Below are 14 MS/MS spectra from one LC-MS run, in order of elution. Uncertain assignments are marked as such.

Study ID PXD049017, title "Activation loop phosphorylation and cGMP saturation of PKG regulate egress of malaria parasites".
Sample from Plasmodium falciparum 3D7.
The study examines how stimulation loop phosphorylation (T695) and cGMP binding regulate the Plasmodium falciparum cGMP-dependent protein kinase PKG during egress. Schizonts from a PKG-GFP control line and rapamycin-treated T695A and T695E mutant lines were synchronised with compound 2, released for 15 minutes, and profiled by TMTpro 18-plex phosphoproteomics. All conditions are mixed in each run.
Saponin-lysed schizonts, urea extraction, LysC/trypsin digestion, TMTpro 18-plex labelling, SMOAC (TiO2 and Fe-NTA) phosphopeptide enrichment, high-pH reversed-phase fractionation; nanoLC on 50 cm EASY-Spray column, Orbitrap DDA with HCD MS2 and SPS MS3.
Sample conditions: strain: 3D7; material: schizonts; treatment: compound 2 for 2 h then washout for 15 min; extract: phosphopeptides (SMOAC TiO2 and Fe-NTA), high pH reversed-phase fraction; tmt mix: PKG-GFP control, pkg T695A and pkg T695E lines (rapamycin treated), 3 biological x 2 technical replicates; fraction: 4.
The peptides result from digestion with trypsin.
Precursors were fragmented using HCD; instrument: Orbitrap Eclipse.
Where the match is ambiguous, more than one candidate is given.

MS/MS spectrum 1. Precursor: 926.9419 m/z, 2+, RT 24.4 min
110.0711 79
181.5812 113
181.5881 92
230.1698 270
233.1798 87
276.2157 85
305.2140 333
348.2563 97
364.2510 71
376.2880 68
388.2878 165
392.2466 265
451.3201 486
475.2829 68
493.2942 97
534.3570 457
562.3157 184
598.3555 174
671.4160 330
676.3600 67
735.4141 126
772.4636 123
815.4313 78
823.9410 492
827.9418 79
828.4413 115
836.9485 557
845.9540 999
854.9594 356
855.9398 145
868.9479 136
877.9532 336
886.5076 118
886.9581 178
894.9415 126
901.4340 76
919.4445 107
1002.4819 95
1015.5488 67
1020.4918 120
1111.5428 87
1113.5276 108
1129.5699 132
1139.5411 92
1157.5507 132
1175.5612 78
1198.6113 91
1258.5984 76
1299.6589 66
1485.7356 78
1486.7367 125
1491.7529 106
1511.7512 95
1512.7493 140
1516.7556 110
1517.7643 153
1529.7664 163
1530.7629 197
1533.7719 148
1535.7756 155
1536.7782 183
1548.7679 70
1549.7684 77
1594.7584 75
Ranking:
1. (tmtpro)-STS(ph)NENTHM(ox)K(tmtpro), fairly high
2. (tmtpro)-STSNENT(ph)HM(ox)K(tmtpro), very low
Intensity explained: 36%
Peak labels (first sequence):
- 451.3201: y1
- 534.3570: y2-CH4SO
- 877.9532: p-H3PO4²⁺
- 305.2140: tag ion
- 671.4160: y3-CH4SO
- 392.2466: b1
- 562.3157: b3-H3PO4
- 598.3555: y2
- 1157.5507: b8-H3PO4
- 894.9415: p-CH4SO²⁺
- 735.4141: y3
- 772.4636: y4-CH4SO
- 1020.4918: b7-H3PO4
- 886.5076: y5-CH4SO
- 919.4445: b6-H3PO4
- 493.2942: b2
- 110.0711: imm H
- 364.2510: a1
- 475.2829: b2-H2O
- 1015.5488: y6-CH4SO
- 676.3600: b4-H3PO4

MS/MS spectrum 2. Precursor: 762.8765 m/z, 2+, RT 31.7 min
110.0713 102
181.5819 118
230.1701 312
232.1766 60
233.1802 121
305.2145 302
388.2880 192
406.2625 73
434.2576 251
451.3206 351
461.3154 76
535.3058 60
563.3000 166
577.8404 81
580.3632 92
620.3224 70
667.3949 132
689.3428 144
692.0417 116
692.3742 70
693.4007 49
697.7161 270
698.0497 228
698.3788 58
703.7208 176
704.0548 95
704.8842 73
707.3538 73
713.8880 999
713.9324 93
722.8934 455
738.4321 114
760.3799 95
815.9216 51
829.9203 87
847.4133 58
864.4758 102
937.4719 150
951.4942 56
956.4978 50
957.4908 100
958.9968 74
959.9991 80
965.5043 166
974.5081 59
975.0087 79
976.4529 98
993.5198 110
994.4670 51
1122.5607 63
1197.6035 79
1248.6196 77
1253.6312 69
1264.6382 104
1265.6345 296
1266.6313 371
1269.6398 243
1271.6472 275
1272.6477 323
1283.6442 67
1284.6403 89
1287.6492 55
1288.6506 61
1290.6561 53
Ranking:
1. (tmtpro)-EEGS(ph)ASEK(tmtpro), high
Intensity explained: 35%
Peak labels:
- 713.8880: p-H3PO4²⁺
- 451.3206: y1
- 305.2145: tag ion
- 434.2576: b1
- 563.3000: b2
- 689.3428: b4-H3PO4
- 667.3949: y3
- 738.4321: y4
- 993.5198: y7-H3PO4
- 864.4758: y6-H3PO4
- 976.4529: b7-H3PO4
- 760.3799: b5-H3PO4
- 580.3632: y2
- 406.2625: a1
- 620.3224: b3
- 535.3058: a2
- 847.4133: b6-H3PO4

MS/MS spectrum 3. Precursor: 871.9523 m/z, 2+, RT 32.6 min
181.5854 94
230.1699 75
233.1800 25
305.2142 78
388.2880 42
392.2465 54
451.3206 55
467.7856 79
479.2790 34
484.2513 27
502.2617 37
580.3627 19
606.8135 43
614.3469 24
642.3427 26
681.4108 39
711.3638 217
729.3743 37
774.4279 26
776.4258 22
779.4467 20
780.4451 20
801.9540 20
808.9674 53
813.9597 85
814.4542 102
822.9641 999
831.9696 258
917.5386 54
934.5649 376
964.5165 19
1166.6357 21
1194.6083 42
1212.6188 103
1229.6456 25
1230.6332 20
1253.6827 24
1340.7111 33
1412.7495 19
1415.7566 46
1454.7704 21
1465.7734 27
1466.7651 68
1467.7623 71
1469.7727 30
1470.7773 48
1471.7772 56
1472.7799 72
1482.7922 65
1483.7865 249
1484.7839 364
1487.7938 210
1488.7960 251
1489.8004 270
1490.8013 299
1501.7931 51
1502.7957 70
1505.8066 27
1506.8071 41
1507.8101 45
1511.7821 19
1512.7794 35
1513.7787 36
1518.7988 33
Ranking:
1. (tmtpro)-SSYS(ph)PRTEK(tmtpro), high
Intensity explained: 37%
Peak labels:
- 822.9641: p-H3PO4²⁺
- 934.5649: y5
- 711.3638: b4-H3PO4
- 467.7856: y5²⁺
- 305.2142: tag ion
- 451.3206: y1
- 917.5386: y5-NH3
- 392.2465: b1
- 1194.6083: b8-H3PO4
- 681.4108: y3
- 479.2790: b2
- 484.2513: int PRTE
- 642.3427: b3
- 1253.6827: y8-H3PO4
- 614.3469: a3
- 964.5165: b6-H3PO4
- 580.3627: y2

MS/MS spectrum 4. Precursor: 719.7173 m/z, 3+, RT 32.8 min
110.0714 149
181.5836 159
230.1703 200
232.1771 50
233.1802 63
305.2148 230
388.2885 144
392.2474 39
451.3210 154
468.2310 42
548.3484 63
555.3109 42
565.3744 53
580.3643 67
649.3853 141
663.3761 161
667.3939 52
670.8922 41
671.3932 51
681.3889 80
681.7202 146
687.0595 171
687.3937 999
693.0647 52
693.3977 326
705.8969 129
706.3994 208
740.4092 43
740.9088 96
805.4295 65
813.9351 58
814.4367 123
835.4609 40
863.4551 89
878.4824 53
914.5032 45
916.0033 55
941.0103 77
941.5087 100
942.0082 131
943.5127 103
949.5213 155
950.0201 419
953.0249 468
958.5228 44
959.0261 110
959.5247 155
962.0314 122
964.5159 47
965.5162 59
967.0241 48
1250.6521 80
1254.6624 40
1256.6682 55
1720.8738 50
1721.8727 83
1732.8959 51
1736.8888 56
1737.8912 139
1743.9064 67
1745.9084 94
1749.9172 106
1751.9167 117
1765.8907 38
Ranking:
1. (tmtpro)-SRDAEK(tmtpro)DS(ph)EK(tmtpro), fairly high
Intensity explained: 20%
Peak labels:
- 305.2148: tag ion
- 706.3994: b7²⁺+i
- 687.0595: p-H3PO4³⁺
- 663.3761: b3
- 451.3210: y1
- 649.3853: y3-H3PO4
- 705.8969: b7²⁺
- 863.4551: b5
- 580.3643: y2
- 548.3484: b2
- 740.4092: b8-H3PO4²⁺
- 835.4609: a5
- 392.2474: b1
- 1765.8907: y9

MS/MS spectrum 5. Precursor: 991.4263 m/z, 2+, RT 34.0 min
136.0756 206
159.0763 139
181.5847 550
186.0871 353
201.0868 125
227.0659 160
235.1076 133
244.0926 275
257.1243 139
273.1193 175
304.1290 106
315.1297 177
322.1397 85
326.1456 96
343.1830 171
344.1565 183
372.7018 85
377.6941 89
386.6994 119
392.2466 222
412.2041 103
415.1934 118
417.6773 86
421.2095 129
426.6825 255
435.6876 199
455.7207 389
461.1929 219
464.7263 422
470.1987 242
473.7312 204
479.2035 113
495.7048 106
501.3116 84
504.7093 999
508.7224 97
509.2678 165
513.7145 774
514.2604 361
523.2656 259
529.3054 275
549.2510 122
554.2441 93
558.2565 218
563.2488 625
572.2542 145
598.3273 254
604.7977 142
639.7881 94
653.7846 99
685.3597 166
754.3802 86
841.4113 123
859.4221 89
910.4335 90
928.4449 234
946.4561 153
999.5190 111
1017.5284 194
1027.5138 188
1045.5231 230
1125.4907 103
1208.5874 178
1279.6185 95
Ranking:
1. (tmtpro)-SHS(ph)SSSSVYASANAEN, fairly high
2. (tmtpro)-SHSS(ph)SSSVYASANAEN, very low
Intensity explained: 35%
Peak labels (first sequence):
- 563.2488: b8-H2O²⁺
- 529.3054: b2
- 244.0926: y2-H2O
- 523.2656: b8-H3PO4²⁺
- 598.3273: b3-H3PO4
- 1045.5231: b8-H3PO4
- 392.2466: b1
- 136.0756: imm Y
- 344.1565: int ASAN
- 1208.5874: b9-H3PO4
- 315.1297: y3-H2O
- 273.1193: int SAN
- 685.3597: b4-H3PO4
- 946.4561: b7-H3PO4
- 572.2542: b8²⁺
- 604.7977: b9-H3PO4²⁺
- 257.1243: int ANA
- 421.2095: int SVYA
- 304.1290: int YAS-H2O
- 1125.4907: b8-H2O
- 653.7846: b9²⁺
- 1279.6185: b10-H3PO4
- 859.4221: b6-H3PO4
- 322.1397: int YAS
- 501.3116: a2

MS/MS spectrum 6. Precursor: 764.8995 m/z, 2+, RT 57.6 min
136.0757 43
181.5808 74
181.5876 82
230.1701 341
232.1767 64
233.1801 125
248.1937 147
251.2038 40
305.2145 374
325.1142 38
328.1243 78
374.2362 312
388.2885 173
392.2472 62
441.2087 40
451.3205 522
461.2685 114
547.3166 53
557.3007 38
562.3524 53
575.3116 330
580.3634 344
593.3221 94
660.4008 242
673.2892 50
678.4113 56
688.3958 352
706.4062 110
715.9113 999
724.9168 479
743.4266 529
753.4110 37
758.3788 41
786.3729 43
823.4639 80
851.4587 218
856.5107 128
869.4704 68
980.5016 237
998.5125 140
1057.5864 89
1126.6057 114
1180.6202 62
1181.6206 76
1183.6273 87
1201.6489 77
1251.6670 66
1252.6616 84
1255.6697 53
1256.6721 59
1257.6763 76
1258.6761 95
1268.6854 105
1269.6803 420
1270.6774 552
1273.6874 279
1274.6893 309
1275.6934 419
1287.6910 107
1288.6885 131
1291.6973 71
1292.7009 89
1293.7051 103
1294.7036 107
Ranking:
1. (tmtpro)-S(ph)SNIYEK(tmtpro), low
2. (tmtpro)-SS(ph)NIYEK(tmtpro), low
Peak labels (first sequence):
- 715.9113: p-H3PO4²⁺
- 743.4266: y3
- 451.3205: y1
- 305.2145: tag ion
- 688.3958: b4-H3PO4
- 580.3634: y2
- 575.3116: b3-H3PO4
- 980.5016: b6-H3PO4
- 851.4587: b5-H3PO4
- 856.5107: y4
- 461.2685: b2-H3PO4
- 1057.5864: y6
- 562.3524: y2-H2O
- 673.2892: b3
- 136.0757: imm Y
- 786.3729: b4
- 758.3788: a4

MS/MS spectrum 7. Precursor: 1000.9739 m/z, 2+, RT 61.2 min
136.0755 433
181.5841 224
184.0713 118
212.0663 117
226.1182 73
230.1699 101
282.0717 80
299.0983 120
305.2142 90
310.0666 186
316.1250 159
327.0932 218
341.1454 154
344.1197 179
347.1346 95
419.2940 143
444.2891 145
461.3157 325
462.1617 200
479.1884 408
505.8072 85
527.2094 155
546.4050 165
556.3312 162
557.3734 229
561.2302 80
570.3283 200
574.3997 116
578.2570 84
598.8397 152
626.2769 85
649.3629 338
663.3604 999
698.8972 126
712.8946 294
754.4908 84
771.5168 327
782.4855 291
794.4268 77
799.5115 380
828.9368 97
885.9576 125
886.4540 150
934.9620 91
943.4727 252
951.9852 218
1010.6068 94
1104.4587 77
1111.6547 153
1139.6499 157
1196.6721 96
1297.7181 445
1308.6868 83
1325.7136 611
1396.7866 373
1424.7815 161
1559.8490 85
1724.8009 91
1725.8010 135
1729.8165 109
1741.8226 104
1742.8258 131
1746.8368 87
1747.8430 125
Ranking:
1. (tmtpro)-RLPQPNEGEVYS(ph)NN, high
Intensity explained: 67%
Peak labels:
- 663.3604: b9²⁺
- 1325.7136: b9
- 1297.7181: a9
- 136.0755: imm Y
- 479.1884: y4-H3PO4
- 799.5115: b4
- 1396.7866: a10
- 771.5168: a4
- 461.3157: b1
- 712.8946: b10²⁺
- 782.4855: b4-NH3
- 557.3734: b2-NH3
- 951.9852: p-H3PO4²⁺
- 570.3283: b7²⁺
- 546.4050: a2
- 1424.7815: b10
- 316.1250: y3-H3PO4
- 1139.6499: b7
- 527.2094: int PNEGE
- 341.1454: int PNE
- 1111.6547: a7
- 598.8397: b8²⁺
- 886.4540: b13-H3PO4²⁺+i
- 885.9576: b13-H3PO4²⁺
- 574.3997: b2
- 828.9368: b12-H3PO4²⁺
- 1196.6721: b8
- 1010.6068: b6
- 305.2142: tag ion
- 626.2769: int PNEGEV
- 578.2570: y5-H3PO4
- 1308.6868: b9-NH3
- 1104.4587: y10-H3PO4
- 794.4268: b11²⁺
- 226.1182: int PQ

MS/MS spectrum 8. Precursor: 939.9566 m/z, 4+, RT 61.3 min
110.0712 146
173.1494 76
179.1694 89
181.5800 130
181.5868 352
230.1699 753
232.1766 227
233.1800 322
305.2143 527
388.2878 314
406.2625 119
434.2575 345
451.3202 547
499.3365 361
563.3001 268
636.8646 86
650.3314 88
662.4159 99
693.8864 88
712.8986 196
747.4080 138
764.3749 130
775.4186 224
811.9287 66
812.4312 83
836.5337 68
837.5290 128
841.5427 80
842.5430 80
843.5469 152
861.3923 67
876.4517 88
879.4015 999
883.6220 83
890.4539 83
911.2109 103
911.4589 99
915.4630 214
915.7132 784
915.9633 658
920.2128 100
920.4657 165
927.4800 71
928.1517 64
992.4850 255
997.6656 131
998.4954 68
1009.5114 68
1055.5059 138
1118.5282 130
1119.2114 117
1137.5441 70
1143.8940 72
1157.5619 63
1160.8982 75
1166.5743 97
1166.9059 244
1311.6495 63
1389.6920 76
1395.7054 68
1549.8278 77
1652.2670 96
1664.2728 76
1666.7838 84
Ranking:
1. (tmtpro)-EESNDIK(tmtpro)S(ph)EEENDYNC(cam)DNK(tmtpro)K(tmtpro), high
Intensity explained: 57%
Peak labels:
- 879.4015: b5
- 915.7132: p-H3PO4⁴⁺+i
- 915.9633: p-H3PO4⁴⁺+2i
- 451.3202: y1
- 305.2143: tag ion
- 499.3365: y3²⁺
- 434.2575: b1
- 563.3001: b2
- 992.4850: b6
- 775.4186: y7²⁺
- 915.4630: p-H3PO4⁴⁺
- 712.8986: b7²⁺
- 747.4080: b8-H3PO4²⁺
- 1055.5059: b13-H3PO4²⁺
- 997.6656: y3
- 764.3749: b4
- 406.2625: a1
- 693.8864: y6²⁺
- 650.3314: b3
- 876.4517: b10-H3PO4²⁺
- 636.8646: y5²⁺
- 812.4312: b9-H3PO4²⁺+i
- 883.6220: y2
- 1549.8278: y7
- 861.3923: b5-H2O
- 811.9287: b9-H3PO4²⁺

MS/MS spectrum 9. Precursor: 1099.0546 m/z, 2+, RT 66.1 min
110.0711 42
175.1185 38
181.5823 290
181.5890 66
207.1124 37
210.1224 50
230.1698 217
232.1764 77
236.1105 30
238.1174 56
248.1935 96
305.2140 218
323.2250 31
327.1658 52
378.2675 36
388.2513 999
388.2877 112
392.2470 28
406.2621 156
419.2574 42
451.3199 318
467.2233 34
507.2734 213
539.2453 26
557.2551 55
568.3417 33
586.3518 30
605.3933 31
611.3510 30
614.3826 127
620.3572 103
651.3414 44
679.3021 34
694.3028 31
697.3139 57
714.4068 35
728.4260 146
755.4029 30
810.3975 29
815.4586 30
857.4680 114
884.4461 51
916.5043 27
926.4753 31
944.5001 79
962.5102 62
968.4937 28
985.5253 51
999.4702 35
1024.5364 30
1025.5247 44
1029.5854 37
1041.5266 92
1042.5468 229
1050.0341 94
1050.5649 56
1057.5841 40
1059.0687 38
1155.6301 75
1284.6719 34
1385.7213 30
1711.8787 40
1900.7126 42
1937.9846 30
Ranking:
1. (tmtpro)-T(ph)PTQTEIGQENYK(tmtpro), fairly high
2. (tmtpro)-TPT(ph)QTEIGQENYK(tmtpro), very low
Intensity explained: 33%
Peak labels (first sequence):
- 451.3199: y1
- 1042.5468: y6
- 305.2140: tag ion
- 728.4260: y3
- 614.3826: y2
- 857.4680: y4
- 944.5001: b6-H3PO4
- 1155.6301: y7
- 557.2551: int PTQTE
- 327.1658: int PTQ
- 985.5253: y5
- 1025.5247: y6-NH3
- 1711.8787: y12
- 1057.5841: b7-H3PO4
- 714.4068: b4-H3PO4
- 1284.6719: y8
- 1385.7213: y9
- 815.4586: b5-H3PO4
- 1024.5364: y6-H2O
- 586.3518: b3-H3PO4
- 968.4937: y5-NH3

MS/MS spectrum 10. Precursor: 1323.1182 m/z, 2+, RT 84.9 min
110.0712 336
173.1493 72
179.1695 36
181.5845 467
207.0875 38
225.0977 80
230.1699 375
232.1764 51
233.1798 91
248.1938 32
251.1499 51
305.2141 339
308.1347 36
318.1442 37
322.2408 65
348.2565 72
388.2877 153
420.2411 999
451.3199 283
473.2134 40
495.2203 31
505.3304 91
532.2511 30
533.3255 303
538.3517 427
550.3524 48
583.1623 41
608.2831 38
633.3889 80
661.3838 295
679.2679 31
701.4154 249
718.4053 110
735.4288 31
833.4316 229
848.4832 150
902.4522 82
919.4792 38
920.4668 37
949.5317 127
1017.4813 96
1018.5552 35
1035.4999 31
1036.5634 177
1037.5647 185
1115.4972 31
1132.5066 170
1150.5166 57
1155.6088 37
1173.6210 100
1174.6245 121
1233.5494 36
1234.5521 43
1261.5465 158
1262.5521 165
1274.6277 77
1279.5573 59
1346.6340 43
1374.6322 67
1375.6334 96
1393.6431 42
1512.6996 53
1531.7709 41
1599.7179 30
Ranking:
1. (tmtpro)-DLQGDS(ph)DDELHSTFYSK(tmtpro), high
Intensity explained: 71%
Peak labels:
- 420.2411: b1
- 538.3517: y2
- 305.2141: tag ion
- 110.0712: imm H
- 533.3255: b2
- 661.3838: b3
- 451.3199: y1
- 701.4154: y3
- 833.4316: b5
- 1037.5647: y6+i
- 1036.5634: y6
- 1132.5066: b8-H3PO4
- 1262.5521: b9-H3PO4+i
- 1261.5465: b9-H3PO4
- 848.4832: y4
- 949.5317: y5
- 1174.6245: y7+i
- 718.4053: b4
- 1173.6210: y7
- 1017.4813: b7-H3PO4
- 1375.6334: b10-H3PO4+i
- 505.3304: a2
- 902.4522: b6-H3PO4
- 633.3889: a3
- 225.0977: int HS
- 1374.6322: b10-H3PO4
- 251.1499: int LH
- 473.2134: int HSTF
- 207.0875: int HS-H2O
- 1155.6088: y7-H2O
- 1018.5552: y6-H2O
- 495.2203: int DELH

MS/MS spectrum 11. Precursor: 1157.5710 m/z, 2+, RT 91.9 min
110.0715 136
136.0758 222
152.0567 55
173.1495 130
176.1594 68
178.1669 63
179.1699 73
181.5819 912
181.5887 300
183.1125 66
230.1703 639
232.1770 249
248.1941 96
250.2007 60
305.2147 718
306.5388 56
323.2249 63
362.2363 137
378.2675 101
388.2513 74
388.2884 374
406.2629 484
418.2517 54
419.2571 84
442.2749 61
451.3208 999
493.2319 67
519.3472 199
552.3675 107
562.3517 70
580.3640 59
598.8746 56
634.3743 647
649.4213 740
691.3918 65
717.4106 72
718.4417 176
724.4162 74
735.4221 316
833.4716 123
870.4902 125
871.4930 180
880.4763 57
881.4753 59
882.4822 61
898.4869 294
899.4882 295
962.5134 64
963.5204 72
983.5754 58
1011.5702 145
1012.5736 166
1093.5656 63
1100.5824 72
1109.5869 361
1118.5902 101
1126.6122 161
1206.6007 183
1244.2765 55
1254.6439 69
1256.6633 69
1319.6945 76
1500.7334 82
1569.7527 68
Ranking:
1. (tmtpro)-TLDTYINEEDS(ph)PTK(tmtpro), high
Intensity explained: 53%
Peak labels:
- 451.3208: y1
- 649.4213: y3
- 305.2147: tag ion
- 634.3743: b3
- 406.2629: b1
- 735.4221: b4
- 899.4882: b5+i
- 898.4869: b5
- 136.0758: imm Y
- 519.3472: b2
- 718.4417: y4-H3PO4
- 1012.5736: b6+i
- 1011.5702: b6
- 870.4902: a5
- 833.4716: y5-H3PO4
- 552.3675: y2
- 378.2675: a1
- 717.4106: b4-H2O
- 963.5204: y6-H3PO4+i
- 493.2319: int LDTY
- 962.5134: y6-H3PO4
- 882.4822: b5-H2O+2i
- 881.4753: b5-H2O+i
- 983.5754: a6
- 880.4763: b5-H2O

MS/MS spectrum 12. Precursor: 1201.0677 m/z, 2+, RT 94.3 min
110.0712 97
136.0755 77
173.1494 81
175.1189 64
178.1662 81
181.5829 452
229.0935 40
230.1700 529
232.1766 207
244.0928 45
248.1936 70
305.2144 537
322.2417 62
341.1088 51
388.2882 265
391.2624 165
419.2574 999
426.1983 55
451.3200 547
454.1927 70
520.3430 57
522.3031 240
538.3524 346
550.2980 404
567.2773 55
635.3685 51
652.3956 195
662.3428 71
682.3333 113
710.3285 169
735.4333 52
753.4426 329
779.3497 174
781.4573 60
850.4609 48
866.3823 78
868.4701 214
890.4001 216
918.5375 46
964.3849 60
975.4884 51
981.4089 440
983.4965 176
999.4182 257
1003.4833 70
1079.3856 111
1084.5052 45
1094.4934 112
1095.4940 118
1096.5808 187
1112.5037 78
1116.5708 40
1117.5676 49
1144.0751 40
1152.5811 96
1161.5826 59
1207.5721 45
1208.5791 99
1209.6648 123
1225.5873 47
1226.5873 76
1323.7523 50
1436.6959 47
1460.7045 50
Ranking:
1. (tmtpro)-NMC(cam)S(ph)SDIILDDTNSK(tmtpro), medium
2. (tmtpro)-NMC(cam)SS(ph)DIILDDTNSK(tmtpro), very low
Peak labels (first sequence):
- 419.2574: b1
- 451.3200: y1
- 305.2144: tag ion
- 981.4089: b6-H3PO4
- 550.2980: b2
- 538.3524: y2
- 753.4426: y4
- 522.3031: a2
- 868.4701: y5
- 652.3956: y3
- 1096.5808: y7
- 983.4965: y6
- 779.3497: b4-H3PO4
- 710.3285: b3
- 391.2624: a1
- 1209.6648: y8
- 1095.4940: b7-H3PO4+i
- 682.3333: a3
- 1094.4934: b7-H3PO4
- 1079.3856: b6
- 866.3823: b5-H3PO4
- 520.3430: y2-H2O
- 735.4333: y4-H2O
- 635.3685: y3-NH3
- 850.4609: y5-H2O
- 1207.5721: b8-H3PO4

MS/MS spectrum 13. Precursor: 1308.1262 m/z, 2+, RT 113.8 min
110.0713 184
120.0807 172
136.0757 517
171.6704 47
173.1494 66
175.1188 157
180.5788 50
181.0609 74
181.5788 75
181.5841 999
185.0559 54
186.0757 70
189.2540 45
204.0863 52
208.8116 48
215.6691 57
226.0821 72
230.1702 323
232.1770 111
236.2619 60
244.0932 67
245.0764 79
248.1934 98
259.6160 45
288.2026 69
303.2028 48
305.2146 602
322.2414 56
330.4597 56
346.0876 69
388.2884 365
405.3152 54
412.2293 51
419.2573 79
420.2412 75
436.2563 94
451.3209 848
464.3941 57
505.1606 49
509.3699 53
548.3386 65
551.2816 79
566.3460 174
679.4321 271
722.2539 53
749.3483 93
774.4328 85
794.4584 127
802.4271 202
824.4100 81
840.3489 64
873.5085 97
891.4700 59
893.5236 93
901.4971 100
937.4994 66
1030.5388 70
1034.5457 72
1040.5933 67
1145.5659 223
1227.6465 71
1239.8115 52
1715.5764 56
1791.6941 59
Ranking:
1. (ac)-M(ox)EDK(tmtpro)VEDAGS(ph)AFVDLDK(tmtpro), fairly high
Intensity explained: 36%
Peak labels:
- 451.3209: y1
- 305.2146: tag ion
- 679.4321: y3
- 1145.5659: b7-CH4SO
- 802.4271: b4-CH4SO
- 566.3460: y2
- 120.0807: imm F
- 794.4584: y4
- 901.4971: b5-CH4SO
- 893.5236: y5
- 1030.5388: b6-CH4SO
- 244.0932: int DAG
- 1040.5933: y6
- 548.3386: y2-H2O

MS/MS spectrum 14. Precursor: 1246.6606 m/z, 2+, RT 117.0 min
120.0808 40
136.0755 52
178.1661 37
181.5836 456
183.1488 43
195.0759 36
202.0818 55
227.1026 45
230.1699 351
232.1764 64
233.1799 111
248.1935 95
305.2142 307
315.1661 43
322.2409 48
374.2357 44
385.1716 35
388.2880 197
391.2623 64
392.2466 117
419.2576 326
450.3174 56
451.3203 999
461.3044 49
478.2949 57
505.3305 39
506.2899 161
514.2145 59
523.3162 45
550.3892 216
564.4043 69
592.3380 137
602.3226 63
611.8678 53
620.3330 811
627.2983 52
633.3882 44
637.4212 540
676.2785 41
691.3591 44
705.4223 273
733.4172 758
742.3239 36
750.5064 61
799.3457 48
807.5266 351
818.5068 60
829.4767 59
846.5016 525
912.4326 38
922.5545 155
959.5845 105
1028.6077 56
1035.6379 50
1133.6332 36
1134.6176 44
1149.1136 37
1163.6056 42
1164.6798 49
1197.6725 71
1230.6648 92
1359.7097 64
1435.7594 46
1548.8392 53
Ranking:
1. (tmtpro)-NSNIILS(ph)SDEIDGISVK(tmtpro), medium
2. (tmtpro)-NSNIILSS(ph)DEIDGISVK(tmtpro), very low
Peak labels (first sequence):
- 451.3203: y1
- 620.3330: b3
- 733.4172: b4
- 637.4212: y3
- 846.5016: b5
- 807.5266: y5
- 419.2576: b1
- 305.2142: tag ion
- 705.4223: a4
- 550.3892: y2
- 506.2899: b2
- 922.5545: y6
- 592.3380: a3
- 959.5845: b6
- 1230.6648: b9-H3PO4
- 1197.6725: p-H3PO4²⁺
- 391.2623: a1
- 1359.7097: b10-H3PO4
- 602.3226: b3-H2O
- 750.5064: y4
- 818.5068: a5
- 829.4767: b5-NH3
- 478.2949: a2
- 1028.6077: b7-H3PO4
- 202.0818: int SN
- 1548.8392: y12-H3PO4
- 1035.6379: y7
- 1164.6798: y8
- 1435.7594: y11-H3PO4
- 315.1661: int SNI